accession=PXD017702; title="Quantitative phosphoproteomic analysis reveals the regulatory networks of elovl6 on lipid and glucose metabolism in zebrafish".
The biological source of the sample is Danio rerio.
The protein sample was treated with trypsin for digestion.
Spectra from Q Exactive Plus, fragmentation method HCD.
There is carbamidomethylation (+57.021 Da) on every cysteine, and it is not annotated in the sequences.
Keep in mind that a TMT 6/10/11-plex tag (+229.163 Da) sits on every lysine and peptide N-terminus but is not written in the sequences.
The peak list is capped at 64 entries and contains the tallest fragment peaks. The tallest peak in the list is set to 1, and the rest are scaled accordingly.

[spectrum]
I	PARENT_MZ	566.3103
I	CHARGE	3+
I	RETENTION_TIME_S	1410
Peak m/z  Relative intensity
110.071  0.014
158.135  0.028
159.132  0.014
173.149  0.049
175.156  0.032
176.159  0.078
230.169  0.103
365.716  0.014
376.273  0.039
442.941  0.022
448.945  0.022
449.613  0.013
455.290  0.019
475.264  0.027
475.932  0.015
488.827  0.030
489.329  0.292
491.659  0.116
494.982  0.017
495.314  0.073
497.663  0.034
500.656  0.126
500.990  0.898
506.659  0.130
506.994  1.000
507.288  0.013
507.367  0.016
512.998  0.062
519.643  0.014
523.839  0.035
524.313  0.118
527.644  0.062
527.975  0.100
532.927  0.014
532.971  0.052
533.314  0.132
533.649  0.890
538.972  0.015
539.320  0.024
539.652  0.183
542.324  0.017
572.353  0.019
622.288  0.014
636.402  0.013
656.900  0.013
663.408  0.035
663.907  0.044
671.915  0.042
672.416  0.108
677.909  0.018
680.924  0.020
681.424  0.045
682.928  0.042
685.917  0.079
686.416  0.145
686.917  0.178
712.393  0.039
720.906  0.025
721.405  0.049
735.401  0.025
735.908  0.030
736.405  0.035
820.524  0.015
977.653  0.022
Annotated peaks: cleaved tag 230.169 | y1 376.273 | b2-H3PO4 455.290 | y4++ 489.329 | y5-H3PO4++ 523.839 | precursor-H3PO4+++ 533.649 | b3-H3PO4 622.288 | y4 977.653
ID: S[Phospho]RS[Phospho]PFKK
Estimated confidence: highly likely, 90%
Formula: C62[13C]12H126N15[15N]3O22P2
Calculated mass: 1695.9083 Da
Error: +0.5 ppm
Cleavages seen: 2 of 6
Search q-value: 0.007
Protein: RNA-binding motif protein 39a (rbm39a, Q803H1)
Protein's organism: Danio rerio
Neutral mass: 1695.909 Da